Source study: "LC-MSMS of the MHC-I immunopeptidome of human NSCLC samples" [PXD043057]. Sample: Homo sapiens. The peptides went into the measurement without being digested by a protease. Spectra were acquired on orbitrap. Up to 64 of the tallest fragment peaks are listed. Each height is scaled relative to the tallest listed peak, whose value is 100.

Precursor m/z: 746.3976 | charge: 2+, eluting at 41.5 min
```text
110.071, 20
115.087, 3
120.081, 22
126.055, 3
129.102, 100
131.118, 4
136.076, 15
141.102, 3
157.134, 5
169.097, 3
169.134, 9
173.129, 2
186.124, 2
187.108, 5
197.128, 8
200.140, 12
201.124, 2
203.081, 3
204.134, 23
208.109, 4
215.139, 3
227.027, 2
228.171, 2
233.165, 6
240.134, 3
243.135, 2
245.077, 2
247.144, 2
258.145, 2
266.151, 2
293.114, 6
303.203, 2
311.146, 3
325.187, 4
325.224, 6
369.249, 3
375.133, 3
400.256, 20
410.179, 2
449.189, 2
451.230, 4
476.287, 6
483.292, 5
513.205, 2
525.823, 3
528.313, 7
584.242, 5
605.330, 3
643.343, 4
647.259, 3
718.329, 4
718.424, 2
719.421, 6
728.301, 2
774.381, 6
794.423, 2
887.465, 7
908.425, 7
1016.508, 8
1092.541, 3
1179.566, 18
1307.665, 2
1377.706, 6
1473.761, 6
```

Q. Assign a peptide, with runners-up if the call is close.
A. IAKYEIMDGAPVKG
Probability correct: 0.99

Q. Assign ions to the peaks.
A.
204.134,y2
400.256,y4
1179.566,y11
136.076,immonium Y
1016.508,y10
528.313,y6
887.465,y9
774.381,y8
325.224,int. PVK
476.287,b4
157.134,a2
187.108,y2-NH3
643.343,y7
325.187,int. GAPV
605.330,b5
1092.541,b10
375.133,int. MDGA
186.124,y2-H2O
303.203,y3
1307.665,y12